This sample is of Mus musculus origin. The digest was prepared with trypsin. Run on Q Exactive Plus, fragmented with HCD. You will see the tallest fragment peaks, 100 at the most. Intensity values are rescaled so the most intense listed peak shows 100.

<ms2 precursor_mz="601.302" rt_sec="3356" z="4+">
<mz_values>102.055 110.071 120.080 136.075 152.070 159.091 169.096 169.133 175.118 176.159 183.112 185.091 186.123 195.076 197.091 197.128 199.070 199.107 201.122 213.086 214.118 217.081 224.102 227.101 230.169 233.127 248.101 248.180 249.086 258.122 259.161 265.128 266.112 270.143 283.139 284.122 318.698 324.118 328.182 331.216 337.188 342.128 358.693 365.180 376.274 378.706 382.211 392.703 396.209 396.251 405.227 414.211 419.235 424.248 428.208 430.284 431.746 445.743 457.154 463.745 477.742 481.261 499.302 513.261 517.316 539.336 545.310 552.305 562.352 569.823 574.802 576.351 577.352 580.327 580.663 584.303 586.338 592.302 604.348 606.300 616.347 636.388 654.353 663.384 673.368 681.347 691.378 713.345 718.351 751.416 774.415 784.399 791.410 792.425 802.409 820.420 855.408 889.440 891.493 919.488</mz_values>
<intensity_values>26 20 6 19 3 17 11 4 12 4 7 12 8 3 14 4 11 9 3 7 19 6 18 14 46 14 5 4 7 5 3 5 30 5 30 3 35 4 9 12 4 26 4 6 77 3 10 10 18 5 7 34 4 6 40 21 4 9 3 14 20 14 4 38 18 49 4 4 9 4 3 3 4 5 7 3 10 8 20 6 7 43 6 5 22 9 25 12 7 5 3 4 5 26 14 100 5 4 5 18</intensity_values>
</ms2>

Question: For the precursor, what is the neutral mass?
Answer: Applying (m/z − 1.00728) × 4 yields 2401.179 Da.

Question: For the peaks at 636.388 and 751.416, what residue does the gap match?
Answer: The distance between the peaks is 115.028, which fits the residue mass of aspartate (D), 115.027.

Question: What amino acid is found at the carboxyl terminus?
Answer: Lysine, K.

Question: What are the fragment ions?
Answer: 376.27 = y1 +K[TMT6plex] | 539.34 = y2 +Y | 636.39 = y3 +P | 318.70 = y3++ | 751.42 = y4 +D | 424.25 = b1 +[TMT6plex]-H[Carbamidomethyl] | 718.35 = b3 +M[Oxidation]F | 855.41 = b4 +H | 428.21 = b4++ | 477.74 = b5++ +V | 513.26 = b6++ +A | 606.30 = b7++ +W | 713.35 = b9++ +VD | 654.35 = b3-CH4SO | 791.41 = b4-CH4SO | 396.25 = a1 | 324.12 = internal DPE-H2O | 342.13 = internal DPE | 457.15 = internal DPED | 102.06 = E immonium | 110.07 = H immonium | 120.08 = F immonium | 136.08 = Y immonium | 159.09 = W immonium | 230.17 = intact tag

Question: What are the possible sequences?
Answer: [TMT6plex]-H[Carbamidomethyl]M[Oxidation]FHVAWVDPEDPYK[TMT6plex], strong, 90%

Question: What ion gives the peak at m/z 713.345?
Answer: The signal at m/z 713.345 is annotated b9++: the first 9 residues (HMFHVAWVD), charge 2+.